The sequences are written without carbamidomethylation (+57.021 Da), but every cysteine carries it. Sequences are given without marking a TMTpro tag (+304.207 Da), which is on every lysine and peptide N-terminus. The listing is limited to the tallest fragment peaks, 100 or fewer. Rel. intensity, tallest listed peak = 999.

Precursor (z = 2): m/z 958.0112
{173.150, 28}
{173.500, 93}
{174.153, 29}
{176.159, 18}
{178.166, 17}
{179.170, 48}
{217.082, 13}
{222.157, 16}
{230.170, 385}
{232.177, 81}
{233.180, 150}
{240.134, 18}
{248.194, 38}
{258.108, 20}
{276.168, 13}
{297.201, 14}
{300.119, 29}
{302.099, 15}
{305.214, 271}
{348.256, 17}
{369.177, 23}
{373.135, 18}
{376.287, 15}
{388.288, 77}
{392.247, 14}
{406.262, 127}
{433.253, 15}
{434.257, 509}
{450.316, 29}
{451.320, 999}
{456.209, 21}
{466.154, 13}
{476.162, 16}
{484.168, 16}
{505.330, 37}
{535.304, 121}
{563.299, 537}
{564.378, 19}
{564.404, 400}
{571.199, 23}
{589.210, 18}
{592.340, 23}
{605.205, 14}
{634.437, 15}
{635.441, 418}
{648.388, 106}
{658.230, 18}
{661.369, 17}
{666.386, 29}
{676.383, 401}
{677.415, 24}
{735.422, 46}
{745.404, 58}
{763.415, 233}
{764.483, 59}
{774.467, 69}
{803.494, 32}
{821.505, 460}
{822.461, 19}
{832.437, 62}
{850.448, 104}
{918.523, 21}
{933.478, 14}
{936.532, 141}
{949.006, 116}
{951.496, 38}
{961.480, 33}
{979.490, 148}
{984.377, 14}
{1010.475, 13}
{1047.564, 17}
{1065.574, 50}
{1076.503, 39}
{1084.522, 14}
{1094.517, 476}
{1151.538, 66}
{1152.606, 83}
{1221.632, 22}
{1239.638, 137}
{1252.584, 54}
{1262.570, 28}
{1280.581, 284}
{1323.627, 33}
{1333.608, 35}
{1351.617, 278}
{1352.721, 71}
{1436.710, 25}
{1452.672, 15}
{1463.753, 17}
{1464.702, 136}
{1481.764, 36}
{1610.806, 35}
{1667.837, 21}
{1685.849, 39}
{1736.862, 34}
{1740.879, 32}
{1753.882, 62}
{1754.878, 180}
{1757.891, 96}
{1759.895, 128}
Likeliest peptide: EELSSEDGEAIK 99%
Chemical formula: C69[13C]14H137N15[15N]4O31
Monoisotopic mass: 1914.0079 Da
Precursor mass error: -0.0 ppm
Explained intensity: 77%
Bond coverage: 11 of 11
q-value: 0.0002
Neutral mass: 1914.008 Da
Stretches of unproven order: none
Interpreted peaks:
y1 +K	451.32
y2 +I	564.40
y3 +A	635.44
y4 +E	764.48
y5 +G	821.51
y6 +D	936.53
y7 +E	1065.57
y8 +S	1152.61
y9 +S	1239.64
y10 +L	1352.72
y11 +E	1481.76
b1 +E	434.26
b2 +E	563.30
b3 +L	676.38
b4 +S	763.42
b5 +S	850.45
b6 +E	979.49
b7 +D	1094.52
b8 +G	1151.54
b9 +E	1280.58
b10 +A	1351.62
b11 +I	1464.70
y5-H2O	803.49
y6-H2O	918.52
y7-H2O	1047.56
y9-H2O	1221.63
y11-H2O	1463.75
b4-H2O	745.40
b5-H2O	832.44
b6-H2O	961.48
b7-H2O	1076.50
b9-H2O	1262.57
b10-H2O	1333.61
a1	406.26
a2	535.30
a3	648.39
a4	735.42
a6	951.50
a9	1252.58
a10	1323.63
a11	1436.71
precursor-H2O++	949.01
internal-SE	217.08
internal-GEA	258.11
internal-EDG	302.10
internal-DGEA	373.14
cleaved tag	305.21

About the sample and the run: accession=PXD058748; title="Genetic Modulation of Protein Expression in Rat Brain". This sample is of Rattus norvegicus origin. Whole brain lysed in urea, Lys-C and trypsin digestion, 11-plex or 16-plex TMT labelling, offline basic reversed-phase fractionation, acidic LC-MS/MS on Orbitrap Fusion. Conditions of this sample: material: whole brain. Protease used: trypsin. Data were collected with HCD fragmentation on Orbitrap Fusion.